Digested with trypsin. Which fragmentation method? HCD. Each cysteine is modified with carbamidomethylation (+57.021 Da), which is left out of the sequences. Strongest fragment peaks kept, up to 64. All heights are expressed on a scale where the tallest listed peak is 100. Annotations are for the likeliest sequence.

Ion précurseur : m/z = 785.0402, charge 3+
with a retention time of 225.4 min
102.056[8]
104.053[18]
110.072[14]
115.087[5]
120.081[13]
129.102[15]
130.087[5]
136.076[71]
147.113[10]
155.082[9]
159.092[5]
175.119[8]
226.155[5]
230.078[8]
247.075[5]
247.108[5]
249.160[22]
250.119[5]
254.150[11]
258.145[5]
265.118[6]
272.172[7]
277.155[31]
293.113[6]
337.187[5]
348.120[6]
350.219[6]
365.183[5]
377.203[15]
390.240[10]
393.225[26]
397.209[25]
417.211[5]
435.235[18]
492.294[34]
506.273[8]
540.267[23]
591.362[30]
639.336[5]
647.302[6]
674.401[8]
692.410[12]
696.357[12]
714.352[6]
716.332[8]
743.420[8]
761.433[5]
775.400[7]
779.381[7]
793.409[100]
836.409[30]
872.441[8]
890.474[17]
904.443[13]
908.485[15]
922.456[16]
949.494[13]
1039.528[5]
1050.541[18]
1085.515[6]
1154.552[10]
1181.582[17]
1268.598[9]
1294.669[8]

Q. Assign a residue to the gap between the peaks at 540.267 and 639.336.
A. The match is valine (V): gap 99.069, residue mass 99.068.

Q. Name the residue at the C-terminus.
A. K, lysine.

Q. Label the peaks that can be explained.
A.
147.113: y1 +K
377.203: y3 +TE
540.267: y4 +Y
639.336: y5 +V
696.357: y6 +G
793.409: y7 +P
397.209: y7^2
922.456: y8 +E
1085.515: y9 +Y
393.225: b3 +(carb)-VIH
492.294: b4 +V
591.362: b5 +V
692.410: b6 +T
908.485: b8 +SE
1039.528: b9 +M
1154.552: b10 +D
1268.598: b11 +N
716.332: b12^2 +Y
129.102: y1-H2O
130.087: y1-NH3
258.145: y2-H2O
775.400: y7-H2O
904.443: y8-H2O
674.401: b6-H2O
761.433: b7-H2O
890.474: b8-H2O
115.087: a1
155.082: PG internal
230.078: DN internal
247.075: MD internal
247.108: YT-H2O internal
254.150: PGV internal
265.118: YT internal
293.113: YE internal
350.219: IHV internal
417.211: PGVY internal
647.302: PGVYTE internal
102.056: imm(E)
104.053: imm(M)
110.072: imm(H)
136.076: imm(Y)

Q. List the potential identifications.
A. (carb)-VIHVVTSEMDNYEPGVYTEK
Confidence in the match: 99%

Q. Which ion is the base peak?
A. The ion at m/z 793.409 is y7, corresponding to the last 7 residues (PGVYTEK), charge 1+.

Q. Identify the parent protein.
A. Catenin alpha-1 (CTNNA1, P35221), residues 552 to 571.

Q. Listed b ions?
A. b3, b4, b5, b6, b8, b9, b10, b11 and b12.

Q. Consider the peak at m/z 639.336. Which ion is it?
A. The peak at m/z 639.336 is y5: the last 5 residues (VYTEK), charge 1+.